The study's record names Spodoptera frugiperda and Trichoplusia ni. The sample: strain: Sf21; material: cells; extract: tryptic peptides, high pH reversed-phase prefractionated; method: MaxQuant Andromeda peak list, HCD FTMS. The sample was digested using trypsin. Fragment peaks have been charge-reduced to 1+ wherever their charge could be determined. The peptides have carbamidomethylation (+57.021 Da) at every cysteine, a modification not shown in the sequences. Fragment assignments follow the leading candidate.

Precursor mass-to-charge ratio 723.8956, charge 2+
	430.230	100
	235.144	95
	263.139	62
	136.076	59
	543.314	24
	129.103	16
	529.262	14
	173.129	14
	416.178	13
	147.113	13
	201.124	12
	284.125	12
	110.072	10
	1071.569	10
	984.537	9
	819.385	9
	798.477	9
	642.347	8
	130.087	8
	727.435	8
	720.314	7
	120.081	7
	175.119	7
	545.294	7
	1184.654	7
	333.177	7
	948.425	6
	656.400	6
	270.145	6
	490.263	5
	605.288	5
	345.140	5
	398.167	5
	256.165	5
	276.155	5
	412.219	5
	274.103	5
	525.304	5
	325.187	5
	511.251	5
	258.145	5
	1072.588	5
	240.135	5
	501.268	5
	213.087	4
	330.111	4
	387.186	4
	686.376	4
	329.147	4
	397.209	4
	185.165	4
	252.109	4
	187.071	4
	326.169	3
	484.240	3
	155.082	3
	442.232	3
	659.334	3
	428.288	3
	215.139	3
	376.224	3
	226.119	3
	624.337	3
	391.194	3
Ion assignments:
147.113,y1
276.155,y2
333.177,y3
430.230,y4
543.314,y5
656.400,y6
727.435,y7
798.477,y8
984.537,y10
1071.569,y11
1184.654,y12
263.139,b2
376.224,b3
129.103,y1-H2O
130.087,y1-NH3
258.145,y2-H2O
412.219,y4-H2O
525.304,y5-H2O
235.144,a2
155.082,int. PG
173.129,int. IS-CO
187.071,int. GE
201.124,int. IS
256.165,int. AAI
274.103,int. SGE
284.125,int. PGE
329.147,int. GEAA
345.140,int. SGEA
387.186,int. ISGE
397.209,int. LPGE
136.076,imm Y
Top hit: YVISGEAAILPGEK
Probability correct: 99%
Modifications: none
Calculated mass: 1445.7766 Da
Mass error: +0.0 ppm
Cleavages seen: 11 of 13
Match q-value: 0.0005
Neutral mass: 1445.777 Da